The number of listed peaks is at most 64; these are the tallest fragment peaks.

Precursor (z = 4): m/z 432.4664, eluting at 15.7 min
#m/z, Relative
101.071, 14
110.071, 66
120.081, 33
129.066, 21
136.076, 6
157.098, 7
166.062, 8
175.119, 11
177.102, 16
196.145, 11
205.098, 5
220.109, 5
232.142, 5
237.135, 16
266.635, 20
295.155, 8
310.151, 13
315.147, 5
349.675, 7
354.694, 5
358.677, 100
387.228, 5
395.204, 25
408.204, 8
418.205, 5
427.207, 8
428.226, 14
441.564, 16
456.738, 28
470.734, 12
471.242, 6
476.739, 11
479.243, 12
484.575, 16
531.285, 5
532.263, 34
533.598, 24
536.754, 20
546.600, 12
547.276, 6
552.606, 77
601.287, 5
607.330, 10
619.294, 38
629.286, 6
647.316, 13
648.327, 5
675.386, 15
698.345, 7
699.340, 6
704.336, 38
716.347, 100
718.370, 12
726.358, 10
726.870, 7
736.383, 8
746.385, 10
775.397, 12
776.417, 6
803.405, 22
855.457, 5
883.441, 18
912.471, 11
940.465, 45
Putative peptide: AGFEVRDVHPSHYGR [99%]
Mods: none
Molecular formula: C76H111N25O22
Calculated monoisotopic mass: 1725.8336 Da
Precursor error: +1.7 ppm
Explained intensity: 62%
Source protein: DNA-directed RNA polymerase subunit beta (rpoB, B2UQY2)
Protein's organism: Akkermansia muciniphila
Measured neutral mass: 1725.836 Da
Fragment matches: 175.12 -> y1; 232.14 -> y2; 395.20 -> y3; 532.26 -> y4; 266.64 -> y4^2; 619.29 -> y5; 310.15 -> y5^2; 716.35 -> y6; 358.68 -> y6^2; 427.21 -> y7^2; 476.74 -> y8^2; 441.56 -> y11^3; 726.36 -> y12^2; 484.58 -> y12^3; 533.60 -> y13^3; 552.61 -> y14^3; 129.07 -> b2; 601.29 -> y5-H2O; 349.68 -> y6-H2O^2; 418.21 -> y7-H2O^2; 101.07 -> a2; 177.10 -> internal GF-CO; 205.10 -> internal GF; 237.14 -> internal VH; 110.07 -> immonium H; 120.08 -> immonium F; 136.08 -> immonium Y

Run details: The biological source of the sample is Akkermansia muciniphila ATCC BAA-835. The sample: strain: MucT (ATCC BAA-835); material: cells; medium: basal medium; treatment: vehicle control; time: 12 h. The proteins had been digested by trypsin. Data were collected with HCD fragmentation on Orbitrap Exploris 480.